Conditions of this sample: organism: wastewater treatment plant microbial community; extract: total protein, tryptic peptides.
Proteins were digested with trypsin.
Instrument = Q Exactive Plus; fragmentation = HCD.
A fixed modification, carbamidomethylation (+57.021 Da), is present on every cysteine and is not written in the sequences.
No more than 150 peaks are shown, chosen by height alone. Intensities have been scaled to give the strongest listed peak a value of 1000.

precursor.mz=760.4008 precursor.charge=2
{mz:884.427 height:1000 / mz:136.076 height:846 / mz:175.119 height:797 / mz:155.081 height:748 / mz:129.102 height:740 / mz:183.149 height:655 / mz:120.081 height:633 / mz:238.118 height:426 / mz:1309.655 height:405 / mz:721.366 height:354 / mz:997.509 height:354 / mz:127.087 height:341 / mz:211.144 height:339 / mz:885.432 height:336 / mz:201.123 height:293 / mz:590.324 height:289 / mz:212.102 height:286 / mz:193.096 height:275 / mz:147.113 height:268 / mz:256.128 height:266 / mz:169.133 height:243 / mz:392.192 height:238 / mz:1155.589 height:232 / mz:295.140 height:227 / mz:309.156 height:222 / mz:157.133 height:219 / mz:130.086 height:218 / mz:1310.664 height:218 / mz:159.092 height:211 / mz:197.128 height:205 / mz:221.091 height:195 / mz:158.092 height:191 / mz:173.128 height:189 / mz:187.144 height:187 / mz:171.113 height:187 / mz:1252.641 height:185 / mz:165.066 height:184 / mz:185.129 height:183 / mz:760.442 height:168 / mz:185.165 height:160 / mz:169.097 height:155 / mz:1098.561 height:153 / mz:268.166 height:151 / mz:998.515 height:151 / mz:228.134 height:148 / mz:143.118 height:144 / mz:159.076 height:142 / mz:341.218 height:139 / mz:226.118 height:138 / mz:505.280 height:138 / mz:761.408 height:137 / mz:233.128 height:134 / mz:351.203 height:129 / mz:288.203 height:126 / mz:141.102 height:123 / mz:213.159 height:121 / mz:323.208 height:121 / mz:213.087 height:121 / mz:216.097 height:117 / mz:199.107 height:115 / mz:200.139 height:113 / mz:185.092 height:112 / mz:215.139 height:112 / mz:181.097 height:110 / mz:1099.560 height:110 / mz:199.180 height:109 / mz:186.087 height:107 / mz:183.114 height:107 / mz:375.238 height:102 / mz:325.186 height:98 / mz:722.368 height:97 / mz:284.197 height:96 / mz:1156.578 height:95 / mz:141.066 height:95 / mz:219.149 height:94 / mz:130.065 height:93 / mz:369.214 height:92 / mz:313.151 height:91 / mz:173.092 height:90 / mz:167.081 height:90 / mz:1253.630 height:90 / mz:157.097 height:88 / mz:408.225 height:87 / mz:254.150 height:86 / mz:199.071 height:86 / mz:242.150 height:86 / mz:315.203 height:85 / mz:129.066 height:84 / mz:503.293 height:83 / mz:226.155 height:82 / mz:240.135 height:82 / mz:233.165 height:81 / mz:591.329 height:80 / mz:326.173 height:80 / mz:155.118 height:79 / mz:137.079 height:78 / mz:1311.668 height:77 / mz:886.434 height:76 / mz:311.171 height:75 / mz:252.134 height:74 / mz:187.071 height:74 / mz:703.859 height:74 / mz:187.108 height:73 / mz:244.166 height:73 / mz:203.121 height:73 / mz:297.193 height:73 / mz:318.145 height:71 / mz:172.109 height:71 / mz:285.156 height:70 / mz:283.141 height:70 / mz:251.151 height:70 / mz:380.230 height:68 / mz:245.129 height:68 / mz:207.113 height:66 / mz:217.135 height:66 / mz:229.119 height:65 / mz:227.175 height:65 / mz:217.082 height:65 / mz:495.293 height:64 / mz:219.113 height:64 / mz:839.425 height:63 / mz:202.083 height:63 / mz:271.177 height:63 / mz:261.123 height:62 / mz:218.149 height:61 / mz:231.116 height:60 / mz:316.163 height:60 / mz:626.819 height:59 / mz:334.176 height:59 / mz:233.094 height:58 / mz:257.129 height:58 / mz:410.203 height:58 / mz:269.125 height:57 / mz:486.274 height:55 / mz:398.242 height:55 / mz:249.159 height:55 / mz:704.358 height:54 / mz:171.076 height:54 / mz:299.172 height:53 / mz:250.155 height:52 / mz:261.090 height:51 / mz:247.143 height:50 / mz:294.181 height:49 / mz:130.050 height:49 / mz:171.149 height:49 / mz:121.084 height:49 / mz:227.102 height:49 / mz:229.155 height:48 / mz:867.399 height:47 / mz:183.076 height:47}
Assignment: LPGPGTIYMSQSLR
Conf.: 0.99
Competing matches: none in contention
PTMs: none | Chemical formula: C67H110N18O20S | Calculated mass: 1518.7864 Da | Precursor mass error: +0.4 ppm | Explained intensity: 41% | Source protein: (R)-specific enoyl-CoA hydratase (phaJ, A0A080LVX2) | Location: 76-89 | Precursor neutral mass: 1518.787 Da | Stretches of unproven order: none
Peak annotations: y(7) (884.427) | immonium Y (136.076) | y(1) (175.119) | a(2) (183.149) | int. PGT-H2O (238.118) | y(12) (1309.655) | y(6) (721.366) | y(8) (997.509) | b(2) (211.144) | y(7) M+1 (885.432) | y(5) (590.324) | int. GPG (212.102) | int. PGT (256.128) | y(10) (1155.589) | int. PGPG (309.156) | y(12) M+1 (1310.664) | y(1)-NH3 (158.092) | y(11) (1252.641) | y(9) (1098.561) | b(3) (268.166) | y(8) M+1 (998.515) | b(6)-H2O (505.280) | y(2) (288.203) | y(9) M+1 (1099.560) | y(3) (375.238) | y(6) M+1 (722.368) | int. PGTI (369.214) | int. GPGT (313.151) | y(4) (503.293) | y(5) M+1 (591.329) | immonium Y M+1 (137.079) | y(12) M+2 (1311.668) | y(7) M+2 (886.434) | int. PGP (252.134) | y(13)^2 (703.859) | y(2)-NH3 (271.177) | y(11)^2 (626.819) | int. PGT M+1 (257.129) | int. PGPGT (410.203) | y(13)^2 M+1 (704.358) | b(3)-H2O (250.155) | y(7)-NH3 (867.399)